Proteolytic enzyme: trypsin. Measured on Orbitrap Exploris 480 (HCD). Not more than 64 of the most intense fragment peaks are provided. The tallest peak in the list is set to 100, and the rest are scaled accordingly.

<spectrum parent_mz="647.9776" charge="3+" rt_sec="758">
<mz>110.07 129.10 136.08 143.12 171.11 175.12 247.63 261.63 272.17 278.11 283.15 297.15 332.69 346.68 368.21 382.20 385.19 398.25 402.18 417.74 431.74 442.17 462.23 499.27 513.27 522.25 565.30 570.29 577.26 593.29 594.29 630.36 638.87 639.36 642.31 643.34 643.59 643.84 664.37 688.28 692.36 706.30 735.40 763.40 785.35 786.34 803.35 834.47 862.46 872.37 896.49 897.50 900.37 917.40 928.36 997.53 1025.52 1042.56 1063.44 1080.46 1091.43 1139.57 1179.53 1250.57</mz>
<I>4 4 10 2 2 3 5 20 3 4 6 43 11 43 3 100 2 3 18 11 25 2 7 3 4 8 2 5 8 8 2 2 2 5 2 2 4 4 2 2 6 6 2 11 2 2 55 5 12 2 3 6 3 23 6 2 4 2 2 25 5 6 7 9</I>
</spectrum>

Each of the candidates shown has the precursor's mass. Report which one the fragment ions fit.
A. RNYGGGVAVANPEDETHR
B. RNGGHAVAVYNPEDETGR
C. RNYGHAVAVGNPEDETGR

B, that is, RNGGHAVAVYNPEDETGR. Matched b and y ions stand at 2 for A, 25 for B and 11 for C.

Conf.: confident, 99%
Interpreted peaks: 175.12 (y1), 462.23 (y4), 577.26 (y5), 706.30 (y6), 803.35 (y7), 402.18 (y7 2+), 917.40 (y8), 1080.46 (y9), 1179.53 (y10), 1250.57 (y11), 385.19 (b4), 522.25 (b5), 261.63 (b5 2+), 593.29 (b6), 297.15 (b6 2+), 692.36 (b7), 346.68 (b7 2+), 763.40 (b8), 382.20 (b8 2+), 862.46 (b9), 431.74 (b9 2+), 1025.52 (b10), 513.27 (b10 2+), 1139.57 (b11), 570.29 (b11 2+), 900.37 (y8-NH3), 565.30 (a6), 664.37 (a7), 735.40 (a8), 834.47 (a9), 997.53 (a10), 642.31 (parent-NH3 3+), 143.12 (int. AV-CO), 171.11 (int. AV), 278.11 (int. YN), 110.07 (imm H), 136.08 (imm Y)